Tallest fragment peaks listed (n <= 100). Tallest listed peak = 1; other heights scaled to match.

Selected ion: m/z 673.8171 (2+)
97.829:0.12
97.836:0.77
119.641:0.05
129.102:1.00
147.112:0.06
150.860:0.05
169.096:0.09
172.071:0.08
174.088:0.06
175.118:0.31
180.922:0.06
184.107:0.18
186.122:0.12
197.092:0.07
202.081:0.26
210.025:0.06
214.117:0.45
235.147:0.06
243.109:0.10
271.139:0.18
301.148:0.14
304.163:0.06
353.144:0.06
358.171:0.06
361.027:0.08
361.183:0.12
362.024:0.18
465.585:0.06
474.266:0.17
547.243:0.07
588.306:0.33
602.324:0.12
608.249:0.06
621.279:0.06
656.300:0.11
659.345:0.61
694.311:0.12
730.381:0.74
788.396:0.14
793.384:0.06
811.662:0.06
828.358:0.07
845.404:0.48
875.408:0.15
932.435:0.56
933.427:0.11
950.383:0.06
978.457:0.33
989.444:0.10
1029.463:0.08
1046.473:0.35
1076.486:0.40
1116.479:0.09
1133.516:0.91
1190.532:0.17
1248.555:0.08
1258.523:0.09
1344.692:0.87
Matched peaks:
mz,ion
174.088,internal NS-28
175.118,y1
186.122,a2
197.092,b2-17
202.081,internal NS
214.117,b2
301.148,b3
361.183,y2
474.266,y3
588.306,y4
659.345,y5
730.381,y6
845.404,y7
932.435,y8
1029.463,y9-17
1046.473,y9
1116.479,y10-17
1133.516,y10
Peptide call: VNSNSDAANLE(cam)R (75%)

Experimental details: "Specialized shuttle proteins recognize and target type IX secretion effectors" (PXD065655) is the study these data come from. This sample is of Flavobacterium johnsoniae origin. The protein sample was treated with trypsin for digestion. Analysis was carried out on Q Exactive Plus. Charge deconvolution was applied to those fragments whose charge was readable.